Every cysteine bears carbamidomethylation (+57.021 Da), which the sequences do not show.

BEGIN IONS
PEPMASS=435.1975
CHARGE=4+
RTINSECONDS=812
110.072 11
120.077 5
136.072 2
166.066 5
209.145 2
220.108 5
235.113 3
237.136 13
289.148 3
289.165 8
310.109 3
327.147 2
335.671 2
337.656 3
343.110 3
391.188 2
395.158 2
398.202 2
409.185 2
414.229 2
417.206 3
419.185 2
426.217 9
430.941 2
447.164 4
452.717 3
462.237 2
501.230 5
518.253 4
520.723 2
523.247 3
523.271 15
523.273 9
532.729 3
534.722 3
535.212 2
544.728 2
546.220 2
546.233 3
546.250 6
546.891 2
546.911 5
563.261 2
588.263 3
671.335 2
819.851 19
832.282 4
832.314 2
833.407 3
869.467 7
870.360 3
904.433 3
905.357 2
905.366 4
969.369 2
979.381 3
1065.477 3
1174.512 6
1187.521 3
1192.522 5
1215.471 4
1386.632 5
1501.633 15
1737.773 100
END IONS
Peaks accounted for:
110.072,imm H
237.136,b2
289.165,y3
335.671,y6(2+)
337.656,b6(2+)
409.185,b4
417.206,y7(2+)
426.217,y4
430.941,prec-NH3(4+)
452.717,y8(2+)
523.273,y5
534.722,b9(2+)
546.250,b5
546.911,y14(3+)
588.263,y10-NH3(2+)
819.851,y14(2+)
833.407,y7
904.433,y8
905.366,b8
1192.522,y10
1386.632,y12
1501.633,y13
1737.773,prec
Call: VHDGHQCAYFPHGGR - 0.99
Modifications: only the fixed ones
Error: +1.1 ppm
Explained intensity: 63%
Bonds covered: 12 of 14
Precursor neutral mass: 1736.761 Da
Stretches of unproven order: G13-R15

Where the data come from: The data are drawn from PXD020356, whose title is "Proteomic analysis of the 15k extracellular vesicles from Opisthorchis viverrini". Organism: Opisthorchis viverrini. The peptides come from proteins digested with trypsin. The data come from TripleTOF 6600.